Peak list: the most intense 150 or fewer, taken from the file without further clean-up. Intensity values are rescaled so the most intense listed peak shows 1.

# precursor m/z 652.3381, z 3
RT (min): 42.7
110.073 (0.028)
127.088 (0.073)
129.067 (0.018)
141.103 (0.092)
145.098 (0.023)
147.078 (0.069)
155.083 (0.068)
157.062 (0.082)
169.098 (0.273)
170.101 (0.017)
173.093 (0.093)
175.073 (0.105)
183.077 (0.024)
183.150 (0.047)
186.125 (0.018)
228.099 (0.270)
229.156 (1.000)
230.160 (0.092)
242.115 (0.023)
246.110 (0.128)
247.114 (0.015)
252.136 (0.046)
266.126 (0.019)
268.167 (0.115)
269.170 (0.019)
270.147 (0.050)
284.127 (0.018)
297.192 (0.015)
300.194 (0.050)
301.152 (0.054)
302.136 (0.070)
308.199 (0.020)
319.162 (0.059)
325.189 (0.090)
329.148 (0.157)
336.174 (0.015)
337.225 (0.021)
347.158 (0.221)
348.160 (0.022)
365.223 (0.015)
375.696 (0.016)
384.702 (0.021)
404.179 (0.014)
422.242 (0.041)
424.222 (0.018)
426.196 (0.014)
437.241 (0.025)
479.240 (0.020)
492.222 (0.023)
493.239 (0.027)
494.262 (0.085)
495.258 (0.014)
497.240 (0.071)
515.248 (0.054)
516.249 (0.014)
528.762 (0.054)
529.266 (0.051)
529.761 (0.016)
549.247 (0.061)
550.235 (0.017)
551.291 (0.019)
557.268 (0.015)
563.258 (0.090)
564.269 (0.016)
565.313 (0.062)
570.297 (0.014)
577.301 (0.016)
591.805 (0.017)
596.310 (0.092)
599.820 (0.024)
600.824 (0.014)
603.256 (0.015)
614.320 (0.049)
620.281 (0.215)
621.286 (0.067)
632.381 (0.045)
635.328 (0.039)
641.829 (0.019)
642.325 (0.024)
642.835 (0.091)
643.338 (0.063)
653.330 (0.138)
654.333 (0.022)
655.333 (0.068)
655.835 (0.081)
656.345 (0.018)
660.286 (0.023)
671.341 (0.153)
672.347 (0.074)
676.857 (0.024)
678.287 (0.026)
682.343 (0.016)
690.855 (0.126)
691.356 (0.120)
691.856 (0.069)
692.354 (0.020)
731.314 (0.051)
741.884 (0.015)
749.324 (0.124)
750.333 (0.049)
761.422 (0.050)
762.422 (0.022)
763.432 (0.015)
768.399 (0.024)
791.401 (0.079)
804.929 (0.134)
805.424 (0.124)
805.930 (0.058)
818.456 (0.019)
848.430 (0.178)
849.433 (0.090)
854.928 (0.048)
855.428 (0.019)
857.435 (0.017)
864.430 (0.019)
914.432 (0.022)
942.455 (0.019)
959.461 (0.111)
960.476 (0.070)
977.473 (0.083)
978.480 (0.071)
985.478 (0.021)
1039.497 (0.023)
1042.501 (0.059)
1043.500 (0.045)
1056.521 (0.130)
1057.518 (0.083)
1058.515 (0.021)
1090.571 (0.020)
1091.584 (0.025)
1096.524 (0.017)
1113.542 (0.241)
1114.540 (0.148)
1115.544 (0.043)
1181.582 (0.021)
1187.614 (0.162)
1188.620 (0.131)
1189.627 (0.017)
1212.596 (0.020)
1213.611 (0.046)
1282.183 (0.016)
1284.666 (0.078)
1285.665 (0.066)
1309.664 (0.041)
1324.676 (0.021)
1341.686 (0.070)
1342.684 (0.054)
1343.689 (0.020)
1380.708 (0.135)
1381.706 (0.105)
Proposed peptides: {"SSATPAVGPPLEGPEHQAPL": 0.99}
Theoretical neutral mass: 1953.9796 Da
Cleavages seen: 14 of 19
Protein: POU domain class 2-associating factor 1 (POU2AF1, Q16633)
Protein's organism: Homo sapiens
Marked peaks:
229.156 → y2
169.098 → PA internal
228.099 → b3-18
347.158 → b4
848.430 → y8
1187.614 → y11
329.148 → b4-18
671.341 → b8
804.929 → y16(2+)
1188.620 → y11+i
246.110 → b3
805.424 → y16(2+)+i
268.167 → PAV internal
959.461 → y9-18
175.073 → b2
173.093 → AT internal
230.160 → y2+i
596.310 → b7-18
141.103 → PA-28 internal
642.835 → y12(2+)
563.258 → PEHQA internal
849.433 → y8+i
325.189 → PAVG internal
494.262 → PPLEG internal
977.473 → y9
157.062 → b2-18
791.401 → y7
1284.666 → y12
672.347 → b8+i
127.088 → GP-28 internal
497.240 → b6-18
978.480 → y9+i
1341.686 → y13
147.078 → a2
155.083 → GP internal
1285.665 → y12+i
643.338 → y12(2+)+i
565.313 → y5
319.162 → a4
805.930 → y16(2+)+2i
515.248 → b6
1342.684 → y13+i
270.147 → ATP internal
300.194 → y3
614.320 → b7
854.928 → b18-18(2+)
252.136 → GPP internal
422.242 → PAVGP internal
110.073 → imm H
437.241 → PPLE internal
1091.584 → y10+i
768.399 → b9
145.098 → AT-28 internal
492.222 → PEHQ internal
348.160 → b4+i
1324.676 → y13-17
1343.689 → y13+2i
308.199 → PPL internal
1090.571 → y10
855.428 → b18-18(2+)+i
269.170 → PAV internal+i
266.126 → HQ internal
284.127 → EGP internal
1189.627 → y11+2i
170.101 → PA internal+i
365.223 → GPPL internal
247.114 → b3+i
426.196 → b5-18
516.249 → b6+i

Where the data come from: The sample comes from Homo sapiens. Fragmentation used: HCD.